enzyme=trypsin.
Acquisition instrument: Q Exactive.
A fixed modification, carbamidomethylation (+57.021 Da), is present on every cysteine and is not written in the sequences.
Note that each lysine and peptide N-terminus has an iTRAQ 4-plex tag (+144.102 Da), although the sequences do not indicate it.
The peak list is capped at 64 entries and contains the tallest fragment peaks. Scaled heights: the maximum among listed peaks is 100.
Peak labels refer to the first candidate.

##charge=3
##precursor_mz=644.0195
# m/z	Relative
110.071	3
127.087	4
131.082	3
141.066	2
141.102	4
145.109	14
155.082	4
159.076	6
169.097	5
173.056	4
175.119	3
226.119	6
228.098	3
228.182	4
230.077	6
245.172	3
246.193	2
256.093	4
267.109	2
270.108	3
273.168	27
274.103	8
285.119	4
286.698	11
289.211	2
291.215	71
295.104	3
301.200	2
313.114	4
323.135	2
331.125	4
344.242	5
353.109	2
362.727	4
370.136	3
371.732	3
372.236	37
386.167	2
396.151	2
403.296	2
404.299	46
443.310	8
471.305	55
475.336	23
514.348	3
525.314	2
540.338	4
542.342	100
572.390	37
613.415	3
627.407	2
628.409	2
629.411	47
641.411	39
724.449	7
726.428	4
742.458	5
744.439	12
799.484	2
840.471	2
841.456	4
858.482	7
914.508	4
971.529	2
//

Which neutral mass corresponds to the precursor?
1929.037 Da, found by subtracting 1.00728 from the m/z and multiplying the difference by 3.

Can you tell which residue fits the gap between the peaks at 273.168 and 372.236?
Difference 99.068, in line with valine (V) (residue mass 99.068).

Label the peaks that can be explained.
y1 291.215; y2 404.299; y3 475.336; y4 572.390; y4++ 286.698; y5 629.411; y6 744.439; y7 858.482; b1 273.168; b2 372.236; b3 471.305; b4 542.342; b5 641.411; b6 742.458; b7 799.484; b8 914.508; b9 971.529; y6-H2O 726.428; y7-H2O 840.471; y7-NH3 841.456; b4-NH3 525.314; b6-H2O 724.449; a1 245.172; a2 344.242; a3 443.310; a4 514.348; a5 613.415; int. GP-CO 127.087; int. TG-CO 131.082; int. TG-H2O 141.066; int. PA-CO 141.102; int. GP 155.082; int. TG 159.076; int. PA 169.097; int. GD 173.056; int. GPA 226.119; int. ND 230.077; int. TGD-H2O 256.093; int. DGP 270.108; int. TGD 274.103; int. TND-H2O 313.114; int. TND 331.125; intact tag 145.109

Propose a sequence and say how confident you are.
QVVAVTGDGTNDGPALK - 99%

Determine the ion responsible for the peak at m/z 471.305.
Peak m/z 471.305 -> b3: the first 3 residues (QVV), charge 1+.

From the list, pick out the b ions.
b1, b2, b3, b4, b5, b6, b7, b8 and b9.

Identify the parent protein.
Plasma membrane calcium-transporting ATPase 2 (Atp2b2, Q9R0K7), residues 768 to 784 (shared; other genes: 3).